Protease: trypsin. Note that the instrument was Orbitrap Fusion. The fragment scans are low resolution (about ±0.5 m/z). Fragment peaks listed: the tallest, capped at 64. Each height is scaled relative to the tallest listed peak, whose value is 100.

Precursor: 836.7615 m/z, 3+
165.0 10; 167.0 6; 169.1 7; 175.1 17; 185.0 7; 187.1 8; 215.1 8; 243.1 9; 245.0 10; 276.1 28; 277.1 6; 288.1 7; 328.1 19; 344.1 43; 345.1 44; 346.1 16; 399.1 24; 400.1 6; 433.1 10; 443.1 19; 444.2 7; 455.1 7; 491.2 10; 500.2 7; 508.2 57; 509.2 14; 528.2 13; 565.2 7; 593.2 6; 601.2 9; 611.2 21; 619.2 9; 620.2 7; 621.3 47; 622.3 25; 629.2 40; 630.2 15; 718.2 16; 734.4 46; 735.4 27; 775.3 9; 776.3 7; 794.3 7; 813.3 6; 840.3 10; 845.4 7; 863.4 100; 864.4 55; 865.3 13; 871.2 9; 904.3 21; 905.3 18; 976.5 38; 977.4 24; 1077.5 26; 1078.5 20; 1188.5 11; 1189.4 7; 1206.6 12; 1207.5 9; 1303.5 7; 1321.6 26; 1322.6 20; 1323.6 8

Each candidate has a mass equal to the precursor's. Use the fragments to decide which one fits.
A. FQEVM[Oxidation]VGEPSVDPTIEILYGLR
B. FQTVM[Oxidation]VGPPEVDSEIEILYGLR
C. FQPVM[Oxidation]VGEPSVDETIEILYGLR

Choice C (FQPVM[Oxidation]VGEPSVDETIEILYGLR).

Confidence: 99%
Ions assigned:
  175.1 y1
  187.1 b3(2+)
  276.1 b2
  288.1 y2
  328.1 y3-NH3
  345.1 y3
  455.1 b4-NH3
  491.2 y4-NH3
  508.2 y4
  509.2 y4 iso1
  601.2 b5-H2O
  619.2 b5
  621.3 y5
  622.3 y5 iso1
  718.2 b6
  734.4 y6
  735.4 y6 iso1
  775.3 b7
  845.4 y7-H2O
  863.4 y7
  864.4 y7 iso1
  904.3 b8
  976.5 y8
  977.4 y8 iso1
  1077.5 y9
  1078.5 y9 iso1
  1188.5 y10-H2O
  1189.4 y10-H2O iso1
  1206.6 y10
  1207.5 y10 iso1
  1303.5 y11-H2O
  1321.6 y11
  1322.6 y11 iso1